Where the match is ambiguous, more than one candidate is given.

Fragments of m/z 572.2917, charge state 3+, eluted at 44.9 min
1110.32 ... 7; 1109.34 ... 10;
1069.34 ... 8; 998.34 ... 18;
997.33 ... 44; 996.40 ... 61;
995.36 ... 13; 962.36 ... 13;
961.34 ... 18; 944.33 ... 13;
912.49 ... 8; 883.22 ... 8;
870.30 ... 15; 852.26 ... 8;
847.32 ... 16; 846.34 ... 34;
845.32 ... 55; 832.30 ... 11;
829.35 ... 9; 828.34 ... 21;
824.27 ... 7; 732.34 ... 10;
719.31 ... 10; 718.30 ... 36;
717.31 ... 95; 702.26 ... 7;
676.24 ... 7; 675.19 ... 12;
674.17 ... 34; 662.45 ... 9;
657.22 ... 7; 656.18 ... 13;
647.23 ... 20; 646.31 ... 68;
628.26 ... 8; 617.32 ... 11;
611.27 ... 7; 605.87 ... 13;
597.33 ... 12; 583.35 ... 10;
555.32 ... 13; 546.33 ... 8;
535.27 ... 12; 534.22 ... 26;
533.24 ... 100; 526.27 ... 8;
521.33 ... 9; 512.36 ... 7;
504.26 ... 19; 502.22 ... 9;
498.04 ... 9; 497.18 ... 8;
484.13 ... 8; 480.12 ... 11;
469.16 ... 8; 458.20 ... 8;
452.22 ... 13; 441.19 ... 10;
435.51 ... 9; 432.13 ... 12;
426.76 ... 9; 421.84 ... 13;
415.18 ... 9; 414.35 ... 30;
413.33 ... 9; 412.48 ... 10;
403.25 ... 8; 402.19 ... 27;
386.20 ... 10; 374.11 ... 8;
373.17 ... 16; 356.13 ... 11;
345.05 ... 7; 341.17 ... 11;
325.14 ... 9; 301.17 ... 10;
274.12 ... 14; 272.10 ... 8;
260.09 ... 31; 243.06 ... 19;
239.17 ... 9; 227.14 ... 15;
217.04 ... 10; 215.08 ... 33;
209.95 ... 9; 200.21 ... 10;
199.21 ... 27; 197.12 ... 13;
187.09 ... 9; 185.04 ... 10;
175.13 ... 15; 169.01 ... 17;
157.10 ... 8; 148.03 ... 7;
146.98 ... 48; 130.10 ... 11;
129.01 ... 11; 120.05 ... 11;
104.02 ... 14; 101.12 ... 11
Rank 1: EIMQN[+0.9840]GPVQAIMQVR [0.98]
Modifications: deamidation on N5
Chemical formula: C72H123N21O23S2
Precursor error: -0.5 ppm
Matched intensity: 44%
Bond coverage: 11 of 14
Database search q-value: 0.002
Protein: Tubulointerstitial nephritis antigen (TINAG, Q9UJW2)
Protein's organism: Homo sapiens
Residues whose order the peaks leave open: E1-I2, M3-Q4, N5-G6
Peak annotations: 104.02 = Imm-M; 175.13 = y1; 215.08 = a2; 243.06 = b2; 274.12 = y2; 356.13 = b3-H2O; 386.20 = b7++; 402.19 = y3; 403.25 = y3 13C; 426.76 = b8-H2O++; 484.13 = b4-H2O; 502.22 = b4; 512.36 = y9-H2O++; 521.33 = y9++; 526.27 = b10-H2O++; 533.24 = y4; 534.22 = y4 13C; 628.26 = y5-H2O; 646.31 = y5; 647.23 = y5 13C; 656.18 = b6-H2O; 674.17 = b6; 675.19 = b6 13C; 717.31 = y6; 718.30 = y6 13C; 845.32 = y7; 846.34 = y7 13C; 852.26 = b8-H2O; 870.30 = b8; 1069.34 = b10

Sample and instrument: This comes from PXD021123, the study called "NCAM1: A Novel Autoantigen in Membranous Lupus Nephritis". The sample derives from Homo sapiens. Sample conditions: material: frozen kidney biopsy tissue; extract: IgG co-immunoprecipitation (protein G beads). Digestion: trypsin. What were the spectra measured on? Orbitrap Fusion Lumos. Low-resolution MS/MS; allow 0.5 m/z on fragment masses.